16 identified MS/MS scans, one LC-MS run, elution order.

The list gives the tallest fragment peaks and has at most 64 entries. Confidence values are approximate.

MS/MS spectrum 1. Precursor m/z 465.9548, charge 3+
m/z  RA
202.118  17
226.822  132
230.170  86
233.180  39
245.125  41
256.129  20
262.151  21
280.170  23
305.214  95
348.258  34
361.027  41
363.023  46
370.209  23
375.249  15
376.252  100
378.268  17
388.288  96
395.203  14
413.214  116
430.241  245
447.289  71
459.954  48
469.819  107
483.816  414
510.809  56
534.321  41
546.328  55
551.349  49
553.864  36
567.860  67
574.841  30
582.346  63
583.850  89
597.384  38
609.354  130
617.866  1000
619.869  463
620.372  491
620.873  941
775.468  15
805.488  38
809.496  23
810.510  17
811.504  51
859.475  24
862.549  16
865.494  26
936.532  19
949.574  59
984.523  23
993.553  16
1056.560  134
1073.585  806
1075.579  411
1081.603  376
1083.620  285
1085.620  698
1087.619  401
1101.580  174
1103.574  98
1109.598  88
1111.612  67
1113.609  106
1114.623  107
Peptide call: [TMTpro]-AASK[TMTpro]PASR
Posterior probability: 90%
Error: -4.7 ppm
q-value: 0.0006
Precursor neutral mass: 1394.843 Da
What each peak is: 262.151 (y2) | 430.241 (y4) | 862.549 (y5) | 949.574 (y6) | 510.809 (y7 2+) | 376.252 (b1) | 447.289 (b2) | 534.321 (b3) | 483.816 (b4 2+) | 567.860 (b6 2+) | 245.125 (y2-NH3) | 413.214 (y4-NH3) | 348.258 (a1) | 459.954 (parent-H2O 3+) | 305.214 (whole tag)

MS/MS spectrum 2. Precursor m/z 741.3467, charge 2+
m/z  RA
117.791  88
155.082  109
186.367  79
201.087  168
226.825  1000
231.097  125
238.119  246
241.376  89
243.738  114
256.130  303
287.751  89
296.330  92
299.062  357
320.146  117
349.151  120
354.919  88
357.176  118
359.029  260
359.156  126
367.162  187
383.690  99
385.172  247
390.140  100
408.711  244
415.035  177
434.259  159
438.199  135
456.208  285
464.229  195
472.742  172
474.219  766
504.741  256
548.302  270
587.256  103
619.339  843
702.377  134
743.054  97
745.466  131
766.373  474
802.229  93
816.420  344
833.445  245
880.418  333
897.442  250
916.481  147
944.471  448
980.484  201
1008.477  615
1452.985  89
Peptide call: [TMTpro]-ENAM[Oxidation]NQPGTEA
Posterior probability: 99%
Error: -0.0 ppm
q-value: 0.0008
Precursor neutral mass: 1480.679 Da
What each peak is: 320.146 (y3) | 474.219 (y5) | 434.259 (b1) | 548.302 (b2) | 619.339 (b3) | 766.373 (b4) | 880.418 (b5) | 1008.477 (b6) | 201.087 (y2-H2O) | 359.156 (y4-H2O) | 456.208 (y5-H2O) | 702.377 (b4-CH4SO) | 816.420 (b5-CH4SO) | 980.484 (a6) | 238.119 (int PGT-H2O) | 256.130 (int PGT) | 385.172 (int PGTE)

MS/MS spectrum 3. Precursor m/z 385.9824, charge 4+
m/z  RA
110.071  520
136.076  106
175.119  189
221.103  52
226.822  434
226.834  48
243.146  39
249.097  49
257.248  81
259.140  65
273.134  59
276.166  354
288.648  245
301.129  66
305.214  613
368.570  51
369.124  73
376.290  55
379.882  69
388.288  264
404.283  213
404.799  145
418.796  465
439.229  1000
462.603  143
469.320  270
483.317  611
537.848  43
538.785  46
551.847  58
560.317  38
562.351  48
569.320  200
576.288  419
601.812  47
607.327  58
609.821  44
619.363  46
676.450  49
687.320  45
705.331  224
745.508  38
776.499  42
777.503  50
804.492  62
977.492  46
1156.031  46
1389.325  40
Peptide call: [TMTpro]-VK[TMTpro]EHYTR
Posterior probability: 99%
Error: -0.9 ppm
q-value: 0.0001
Precursor neutral mass: 1539.900 Da
What each peak is: 175.119 (y1) | 276.166 (y2) | 439.229 (y3) | 576.288 (y4) | 288.648 (y4 2+) | 705.331 (y5) | 569.320 (y6 2+) | 379.882 (y6 3+) | 404.283 (b1) | 418.796 (b2 2+) | 483.317 (b3 2+) | 551.847 (b4 2+) | 259.140 (y2-NH3) | 687.320 (y5-H2O) | 560.317 (y6-H2O 2+) | 376.290 (a1) | 273.134 (int HY-CO) | 301.129 (int HY) | 562.351 (int K[TMTpro]E) | 110.071 (imm(H)) | 136.076 (imm(Y)) | 305.214 (whole tag)

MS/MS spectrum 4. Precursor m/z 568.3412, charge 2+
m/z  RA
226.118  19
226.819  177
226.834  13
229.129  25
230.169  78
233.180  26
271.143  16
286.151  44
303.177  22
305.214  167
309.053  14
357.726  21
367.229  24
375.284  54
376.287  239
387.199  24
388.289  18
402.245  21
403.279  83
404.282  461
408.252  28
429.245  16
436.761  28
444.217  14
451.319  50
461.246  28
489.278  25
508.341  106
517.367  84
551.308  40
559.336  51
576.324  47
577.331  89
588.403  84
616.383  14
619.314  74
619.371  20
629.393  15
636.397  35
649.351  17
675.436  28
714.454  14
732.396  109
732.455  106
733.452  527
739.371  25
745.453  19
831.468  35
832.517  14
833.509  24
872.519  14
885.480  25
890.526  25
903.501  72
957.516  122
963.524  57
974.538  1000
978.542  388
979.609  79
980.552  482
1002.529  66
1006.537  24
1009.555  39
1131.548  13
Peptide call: [TMTpro]-VLASGTGAR
Posterior probability: 99%
Error: -0.3 ppm
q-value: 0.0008
Precursor neutral mass: 1134.668 Da
What each peak is: 303.177 (y3) | 461.246 (y5) | 619.314 (y7) | 732.396 (y8) | 404.282 (b1) | 517.367 (b2) | 588.403 (b3) | 675.436 (b4) | 732.455 (b5) | 833.509 (b6) | 890.526 (b7) | 229.129 (y2-NH3) | 286.151 (y3-NH3) | 387.199 (y4-NH3) | 444.217 (y5-NH3) | 872.519 (b7-H2O) | 376.287 (a1) | 559.336 (parent-H2O 2+) | 305.214 (whole tag)

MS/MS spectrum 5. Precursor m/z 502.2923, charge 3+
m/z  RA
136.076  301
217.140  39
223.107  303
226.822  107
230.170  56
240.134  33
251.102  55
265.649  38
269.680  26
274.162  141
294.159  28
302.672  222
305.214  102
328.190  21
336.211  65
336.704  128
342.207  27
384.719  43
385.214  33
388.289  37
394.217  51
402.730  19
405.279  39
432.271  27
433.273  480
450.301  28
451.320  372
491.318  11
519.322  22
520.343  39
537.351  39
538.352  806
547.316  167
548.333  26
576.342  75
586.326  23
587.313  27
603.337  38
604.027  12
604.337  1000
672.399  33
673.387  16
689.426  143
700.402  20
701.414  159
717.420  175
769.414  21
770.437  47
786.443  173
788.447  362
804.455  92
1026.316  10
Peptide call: [TMTpro]-QNGISYSK[TMTpro]
Posterior probability: 99%
Error: +0.6 ppm
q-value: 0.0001
Precursor neutral mass: 1503.855 Da
What each peak is: 451.320 (y1) | 538.352 (y2) | 269.680 (y2 2+) | 701.414 (y3) | 788.447 (y4) | 433.273 (b1) | 547.316 (b2) | 604.337 (b3) | 717.420 (b4) | 804.455 (b5) | 520.343 (y2-H2O) | 342.207 (y3-H2O 2+) | 770.437 (y4-H2O) | 586.326 (b3-H2O) | 587.313 (b3-NH3) | 700.402 (b4-NH3) | 786.443 (b5-H2O) | 405.279 (a1) | 519.322 (a2) | 576.342 (a3) | 689.426 (a4) | 223.107 (int SY-CO) | 251.102 (int SY) | 136.076 (imm(Y)) | 305.214 (whole tag)

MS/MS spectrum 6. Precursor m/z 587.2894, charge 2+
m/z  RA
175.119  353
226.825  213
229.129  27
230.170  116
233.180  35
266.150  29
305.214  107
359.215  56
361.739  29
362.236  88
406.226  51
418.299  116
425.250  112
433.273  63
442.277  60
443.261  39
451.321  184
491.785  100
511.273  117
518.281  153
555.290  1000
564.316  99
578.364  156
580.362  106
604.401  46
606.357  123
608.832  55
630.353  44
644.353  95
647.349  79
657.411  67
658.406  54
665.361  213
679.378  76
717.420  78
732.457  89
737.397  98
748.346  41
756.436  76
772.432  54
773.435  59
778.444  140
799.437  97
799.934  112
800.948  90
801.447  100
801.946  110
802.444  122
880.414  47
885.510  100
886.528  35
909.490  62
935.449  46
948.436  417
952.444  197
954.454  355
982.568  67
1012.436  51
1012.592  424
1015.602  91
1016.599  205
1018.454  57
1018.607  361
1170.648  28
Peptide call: [TMTpro]-GPFMM[Oxidation]DR
Posterior probability: 90%
Error: -0.0 ppm
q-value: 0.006
Precursor neutral mass: 1172.564 Da
What each peak is: 175.119 (y1) | 362.236 (b1) | 606.357 (b3) | 737.397 (b4) | 748.346 (y6-CH4SO) | 578.364 (a3) | 555.290 (parent-CH4SO 2+) | 305.214 (whole tag)

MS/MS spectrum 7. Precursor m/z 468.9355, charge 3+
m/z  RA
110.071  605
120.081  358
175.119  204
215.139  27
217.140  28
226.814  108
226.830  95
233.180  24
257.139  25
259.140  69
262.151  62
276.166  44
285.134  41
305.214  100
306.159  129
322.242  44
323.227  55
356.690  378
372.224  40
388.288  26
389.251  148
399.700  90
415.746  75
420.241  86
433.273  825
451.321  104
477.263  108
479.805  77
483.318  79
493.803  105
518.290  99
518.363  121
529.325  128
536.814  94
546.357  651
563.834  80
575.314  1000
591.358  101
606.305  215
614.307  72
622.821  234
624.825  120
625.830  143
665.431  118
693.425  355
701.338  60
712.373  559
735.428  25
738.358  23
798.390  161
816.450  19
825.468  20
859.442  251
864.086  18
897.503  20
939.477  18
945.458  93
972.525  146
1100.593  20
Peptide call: [TMTpro]-QLFHGELTR
Posterior probability: 99%
Error: +0.1 ppm
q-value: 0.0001
Precursor neutral mass: 1403.785 Da
What each peak is: 175.119 (y1) | 276.166 (y2) | 389.251 (y3) | 518.290 (y4) | 575.314 (y5) | 712.373 (y6) | 356.690 (y6 2+) | 859.442 (y7) | 972.525 (y8) | 433.273 (b1) | 546.357 (b2) | 693.425 (b3) | 415.746 (b4 2+) | 259.140 (y2-NH3) | 372.224 (y3-NH3) | 529.325 (b2-NH3) | 518.363 (a2) | 665.431 (a3) | 215.139 (int LT) | 257.139 (int FH-CO) | 285.134 (int FH) | 110.071 (imm(H)) | 120.081 (imm(F)) | 305.214 (whole tag)

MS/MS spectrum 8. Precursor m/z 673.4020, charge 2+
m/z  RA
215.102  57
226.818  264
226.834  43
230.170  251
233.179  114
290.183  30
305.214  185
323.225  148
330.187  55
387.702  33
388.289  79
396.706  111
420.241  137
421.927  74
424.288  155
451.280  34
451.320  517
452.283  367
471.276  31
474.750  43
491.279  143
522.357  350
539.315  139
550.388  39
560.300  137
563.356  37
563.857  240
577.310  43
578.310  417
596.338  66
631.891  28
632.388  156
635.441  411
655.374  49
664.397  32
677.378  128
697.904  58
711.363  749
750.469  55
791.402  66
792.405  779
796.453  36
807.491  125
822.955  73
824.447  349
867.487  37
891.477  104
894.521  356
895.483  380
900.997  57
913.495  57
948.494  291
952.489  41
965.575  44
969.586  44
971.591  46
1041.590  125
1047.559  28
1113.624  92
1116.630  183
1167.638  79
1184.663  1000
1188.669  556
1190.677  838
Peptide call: [TMTpro]-FSGDIAK[TMTpro]
Posterior probability: 99%
Error: -0.3 ppm
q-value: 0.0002
Precursor neutral mass: 1344.789 Da
What each peak is: 451.320 (y1) | 522.357 (y2) | 635.441 (y3) | 750.469 (y4) | 807.491 (y5) | 894.521 (y6) | 452.283 (b1) | 539.315 (b2) | 596.338 (b3) | 711.363 (b4) | 824.447 (b5) | 895.483 (b6) | 424.288 (a1) | 796.453 (a5) | 867.487 (a6) | 664.397 (parent-H2O 2+) | 305.214 (whole tag)

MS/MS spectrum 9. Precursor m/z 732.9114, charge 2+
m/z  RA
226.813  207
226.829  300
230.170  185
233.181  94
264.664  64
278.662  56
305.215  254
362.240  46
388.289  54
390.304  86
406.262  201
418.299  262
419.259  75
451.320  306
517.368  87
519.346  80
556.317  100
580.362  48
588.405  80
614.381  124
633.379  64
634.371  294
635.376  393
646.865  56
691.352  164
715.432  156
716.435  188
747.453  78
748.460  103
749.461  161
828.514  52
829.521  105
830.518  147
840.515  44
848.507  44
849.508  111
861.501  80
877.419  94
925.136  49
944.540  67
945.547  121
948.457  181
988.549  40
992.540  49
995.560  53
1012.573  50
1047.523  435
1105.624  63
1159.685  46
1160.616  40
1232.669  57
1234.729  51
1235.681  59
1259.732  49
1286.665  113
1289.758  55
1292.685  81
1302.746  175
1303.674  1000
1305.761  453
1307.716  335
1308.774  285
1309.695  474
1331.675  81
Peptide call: [TMTpro]-IVAGESMLGGAR
Posterior probability: 99%
Error: -0.6 ppm
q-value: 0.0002
Precursor neutral mass: 1463.808 Da
What each peak is: 691.352 (y7) | 877.419 (y9) | 948.457 (y10) | 1047.523 (y11) | 418.299 (b1) | 517.368 (b2) | 588.405 (b3) | 861.501 (b6) | 992.540 (b7) | 1105.624 (b8) | 390.304 (a1) | 305.215 (whole tag)
Probable second peptide in the scan: [TMTpro]-TIDITYK[TMTpro], charge 2, m/z 731.44; its peaks: 451.320 (y1) | 519.346 (b2) | 614.381 (y2) | 634.371 (b3) | 715.432 (y3) | 747.453 (b4) | 828.514 (y4) | 848.507 (b5)

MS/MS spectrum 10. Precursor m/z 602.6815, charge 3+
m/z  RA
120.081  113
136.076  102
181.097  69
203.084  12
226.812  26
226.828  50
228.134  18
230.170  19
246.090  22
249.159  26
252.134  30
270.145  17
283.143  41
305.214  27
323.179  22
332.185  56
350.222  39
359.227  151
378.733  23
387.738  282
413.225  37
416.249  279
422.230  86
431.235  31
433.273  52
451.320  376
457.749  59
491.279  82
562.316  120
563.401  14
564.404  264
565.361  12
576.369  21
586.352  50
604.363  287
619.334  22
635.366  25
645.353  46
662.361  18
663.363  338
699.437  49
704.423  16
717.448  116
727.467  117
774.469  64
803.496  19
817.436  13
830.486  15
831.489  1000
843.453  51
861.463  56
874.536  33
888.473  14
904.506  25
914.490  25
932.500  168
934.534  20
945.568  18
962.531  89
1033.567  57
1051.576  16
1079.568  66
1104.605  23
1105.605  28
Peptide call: [TMTpro]-QETPTAFYIK[TMTpro]
Posterior probability: 99%
Error: +0.4 ppm
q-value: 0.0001
Precursor neutral mass: 1805.023 Da
What each peak is: 451.320 (y1) | 564.404 (y2) | 727.467 (y3) | 874.536 (y4) | 945.568 (y5) | 433.273 (b1) | 562.316 (b2) | 663.363 (b3) | 861.463 (b5) | 932.500 (b6) | 1079.568 (b7) | 645.353 (b3-H2O) | 843.453 (b5-H2O) | 914.490 (b6-H2O) | 635.366 (a3) | 904.506 (a6) | 1051.576 (a7) | 252.134 (int PTA-H2O) | 270.145 (int PTA) | 120.081 (imm(F)) | 136.076 (imm(Y)) | 305.214 (whole tag)

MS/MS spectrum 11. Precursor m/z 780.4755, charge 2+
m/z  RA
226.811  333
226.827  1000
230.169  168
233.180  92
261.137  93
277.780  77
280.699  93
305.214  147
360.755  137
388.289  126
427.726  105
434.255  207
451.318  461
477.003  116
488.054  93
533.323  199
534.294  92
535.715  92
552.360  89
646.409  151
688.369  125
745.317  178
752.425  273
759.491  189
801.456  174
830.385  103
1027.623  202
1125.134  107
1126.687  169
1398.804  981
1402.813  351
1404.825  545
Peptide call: [TMTpro]-EVLIIGTQGGIR
Posterior probability: 90%
Error: -0.2 ppm
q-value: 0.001
Precursor neutral mass: 1558.936 Da
What each peak is: 688.369 (y7) | 801.456 (y8) | 1027.623 (y10) | 1126.687 (y11) | 434.255 (b1) | 533.323 (b2) | 646.409 (b3) | 759.491 (b4) | 305.214 (whole tag)

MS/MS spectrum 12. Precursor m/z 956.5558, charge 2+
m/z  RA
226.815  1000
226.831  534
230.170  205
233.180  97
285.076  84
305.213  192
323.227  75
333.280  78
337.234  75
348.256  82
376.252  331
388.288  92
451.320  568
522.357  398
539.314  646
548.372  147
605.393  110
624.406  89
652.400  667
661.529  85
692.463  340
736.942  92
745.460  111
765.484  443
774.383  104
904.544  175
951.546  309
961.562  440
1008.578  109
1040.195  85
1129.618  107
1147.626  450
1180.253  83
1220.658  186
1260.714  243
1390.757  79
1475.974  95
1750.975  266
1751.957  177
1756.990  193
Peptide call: [TMTpro]-AYILGEGPDGIAK[TMTpro]
Posterior probability: 99%
Error: +0.4 ppm
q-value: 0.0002
Precursor neutral mass: 1911.097 Da
What each peak is: 451.320 (y1) | 522.357 (y2) | 692.463 (y4) | 904.544 (y6) | 961.562 (y7) | 1147.626 (y9) | 1260.714 (y10) | 376.252 (b1) | 539.314 (b2) | 652.400 (b3) | 765.484 (b4) | 951.546 (b6) | 1008.578 (b7) | 1220.658 (b9) | 1390.757 (b11) | 1129.618 (y9-H2O) | 348.256 (a1) | 624.406 (a3) | 305.213 (whole tag)

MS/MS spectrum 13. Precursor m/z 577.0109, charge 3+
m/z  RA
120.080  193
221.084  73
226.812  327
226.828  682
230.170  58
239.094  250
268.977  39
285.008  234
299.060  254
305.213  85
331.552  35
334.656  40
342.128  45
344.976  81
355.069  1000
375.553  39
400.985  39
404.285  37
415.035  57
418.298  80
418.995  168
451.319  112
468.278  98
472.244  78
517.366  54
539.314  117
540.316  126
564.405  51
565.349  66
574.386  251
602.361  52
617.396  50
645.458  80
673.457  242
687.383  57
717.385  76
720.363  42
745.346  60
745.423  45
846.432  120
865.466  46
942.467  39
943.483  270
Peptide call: [TMTpro]-LVGVIPEDQSVLR
Posterior probability: 99%
Error: +0.1 ppm
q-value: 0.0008
Precursor neutral mass: 1728.011 Da
What each peak is: 602.361 (y5) | 717.385 (y6) | 846.432 (y7) | 943.483 (y8) | 472.244 (y8 2+) | 418.298 (b1) | 517.366 (b2) | 574.386 (b3) | 673.457 (b4) | 645.458 (a4) | 342.128 (int PED) | 305.213 (whole tag)

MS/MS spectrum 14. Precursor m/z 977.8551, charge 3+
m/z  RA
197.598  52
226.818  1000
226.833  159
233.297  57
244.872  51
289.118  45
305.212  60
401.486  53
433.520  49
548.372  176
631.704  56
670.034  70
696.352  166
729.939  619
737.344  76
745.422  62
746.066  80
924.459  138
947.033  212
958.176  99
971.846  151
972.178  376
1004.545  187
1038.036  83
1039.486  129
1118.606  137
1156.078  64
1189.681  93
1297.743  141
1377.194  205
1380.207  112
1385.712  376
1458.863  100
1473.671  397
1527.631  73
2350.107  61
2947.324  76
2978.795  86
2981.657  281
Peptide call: [TMTpro]-FEDLDDRYDLRPSAWVTPK[TMTpro]
Posterior probability: 90%
Error: +0.4 ppm
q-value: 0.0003
Precursor neutral mass: 2930.543 Da
What each peak is: 548.372 (y2) | 1189.681 (y8) | 1458.863 (y10) | 729.939 (y10 2+) | 947.033 (y13 2+) | 1004.545 (y14 2+) | 1118.606 (y16 2+) | 746.066 (y16 3+) | 696.352 (b3) | 924.459 (b5) | 1039.486 (b6) | 1473.671 (b9) | 737.344 (b9 2+) | 971.846 (parent-H2O 3+) | 972.178 (parent-NH3 3+) | 305.212 (whole tag)

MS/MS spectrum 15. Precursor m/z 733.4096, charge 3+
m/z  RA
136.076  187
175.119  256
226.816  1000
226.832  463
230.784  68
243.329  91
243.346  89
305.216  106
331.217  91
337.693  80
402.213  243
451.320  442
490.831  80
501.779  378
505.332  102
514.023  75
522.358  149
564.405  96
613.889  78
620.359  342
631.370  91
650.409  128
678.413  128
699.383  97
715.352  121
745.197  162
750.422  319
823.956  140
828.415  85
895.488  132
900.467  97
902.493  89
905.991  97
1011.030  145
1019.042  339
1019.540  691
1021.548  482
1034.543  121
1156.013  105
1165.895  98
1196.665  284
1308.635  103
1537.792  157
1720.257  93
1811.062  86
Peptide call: [TMTpro]-VTRPEDLALAEFYLTR
Posterior probability: 90%
Error: +0.1 ppm
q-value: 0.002
Precursor neutral mass: 2197.207 Da
What each peak is: 175.119 (y1) | 699.383 (y5) | 828.415 (y6) | 1196.665 (y10) | 1537.792 (y13) | 505.332 (b2) | 331.217 (b3 2+) | 501.779 (b6 2+) | 750.422 (b11 2+) | 823.956 (b12 2+) | 136.076 (imm(Y)) | 305.216 (whole tag)

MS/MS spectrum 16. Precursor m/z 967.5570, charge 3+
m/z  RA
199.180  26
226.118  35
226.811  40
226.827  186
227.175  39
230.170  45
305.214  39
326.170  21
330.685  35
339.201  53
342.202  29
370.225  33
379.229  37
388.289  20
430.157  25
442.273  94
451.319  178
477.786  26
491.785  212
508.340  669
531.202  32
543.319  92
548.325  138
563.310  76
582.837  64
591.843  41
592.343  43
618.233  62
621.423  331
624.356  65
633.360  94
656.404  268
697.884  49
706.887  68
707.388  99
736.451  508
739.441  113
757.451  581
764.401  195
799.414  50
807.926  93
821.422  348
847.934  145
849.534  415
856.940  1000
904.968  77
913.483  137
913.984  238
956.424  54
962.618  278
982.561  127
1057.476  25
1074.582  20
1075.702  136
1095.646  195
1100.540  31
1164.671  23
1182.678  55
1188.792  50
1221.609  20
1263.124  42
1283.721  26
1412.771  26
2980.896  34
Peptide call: [TMTpro]-HTITPQLSTEDNALLLIDLGK[TMTpro]
Posterior probability: 99%
Error: -0.8 ppm
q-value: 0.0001
Precursor neutral mass: 2899.649 Da
What each peak is: 451.319 (y1) | 508.340 (y2) | 621.423 (y3) | 736.451 (y4) | 849.534 (y5) | 962.618 (y6) | 1075.702 (y7) | 1188.792 (y8) | 442.273 (b1) | 543.319 (b2) | 656.404 (b3) | 757.451 (b4) | 379.229 (b4 2+) | 982.561 (b6) | 491.785 (b6 2+) | 1095.646 (b7) | 548.325 (b7 2+) | 1182.678 (b8) | 591.843 (b8 2+) | 1283.721 (b9) | 1412.771 (b10) | 706.887 (b10 2+) | 764.401 (b11 2+) | 821.422 (b12 2+) | 856.940 (b13 2+) | 913.483 (b14 2+) | 739.441 (b4-H2O) | 370.225 (b4-H2O 2+) | 1164.671 (b8-H2O) | 582.837 (b8-H2O 2+) | 633.360 (b9-H2O 2+) | 697.884 (b10-H2O 2+) | 847.934 (b13-H2O 2+) | 904.968 (b14-NH3 2+) | 199.180 (int LL-CO) | 226.118 (int PQ) | 227.175 (int LL) | 339.201 (int PQL) | 342.202 (int LID) | 430.157 (int EDNA) | 305.214 (whole tag) | 592.343 (b8 2+ 13C) | 707.388 (b10 2+ 13C) | 913.984 (b14 2+ 13C)

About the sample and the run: Protein cleavage by trypsin. Acquired on Orbitrap Fusion Lumos.